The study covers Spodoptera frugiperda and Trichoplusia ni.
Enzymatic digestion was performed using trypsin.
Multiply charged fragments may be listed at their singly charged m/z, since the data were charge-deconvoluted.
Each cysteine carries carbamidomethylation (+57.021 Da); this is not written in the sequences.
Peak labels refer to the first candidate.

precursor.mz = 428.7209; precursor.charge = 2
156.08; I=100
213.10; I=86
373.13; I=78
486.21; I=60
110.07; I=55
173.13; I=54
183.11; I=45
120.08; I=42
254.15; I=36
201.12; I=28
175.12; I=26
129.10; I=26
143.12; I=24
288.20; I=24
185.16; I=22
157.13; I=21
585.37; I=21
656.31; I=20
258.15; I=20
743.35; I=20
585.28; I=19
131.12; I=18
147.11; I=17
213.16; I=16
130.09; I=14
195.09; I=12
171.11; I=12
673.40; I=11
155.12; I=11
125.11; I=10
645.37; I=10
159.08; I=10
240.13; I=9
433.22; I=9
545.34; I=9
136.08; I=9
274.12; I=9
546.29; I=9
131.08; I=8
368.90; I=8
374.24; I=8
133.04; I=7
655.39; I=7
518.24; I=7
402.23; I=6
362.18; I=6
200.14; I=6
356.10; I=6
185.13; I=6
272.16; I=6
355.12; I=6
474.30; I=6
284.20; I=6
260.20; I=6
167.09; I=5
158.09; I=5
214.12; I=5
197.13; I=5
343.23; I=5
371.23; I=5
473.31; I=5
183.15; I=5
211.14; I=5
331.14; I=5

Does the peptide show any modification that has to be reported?
The answer is no.

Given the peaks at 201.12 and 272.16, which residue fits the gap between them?
Measured gap 71.04 versus residue mass 71.04: a match to alanine (A).

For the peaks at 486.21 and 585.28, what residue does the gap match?
The residue matching the gap of 99.07 is valine (V), residue mass 99.07.

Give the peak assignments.
H immonium at 110.07, SA-CO internal at 131.08, C(cam) immonium at 133.04, AV-CO internal at 143.12, y_1 at 156.08, SA internal at 159.08, AV internal at 171.11, a_2 at 173.13, b_2-H2O at 183.11, VL-CO internal at 185.16, y_2-H2O at 195.09, b_2 at 201.12, y_2 at 213.10, VL internal at 213.16, SAV-H2O internal at 240.13, b_3-H2O at 254.15, SAV internal at 258.15, b_3 at 272.16, LC internal at 274.12, AVL internal at 284.20, LCG internal at 331.14, y_3-H2O at 355.12, y_3 at 373.13, y_4 at 486.21, y_5 at 585.28, y_6 at 656.31, y_7 at 743.35

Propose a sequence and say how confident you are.
  LSAVLCGH 99%

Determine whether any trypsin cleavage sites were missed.
Zero.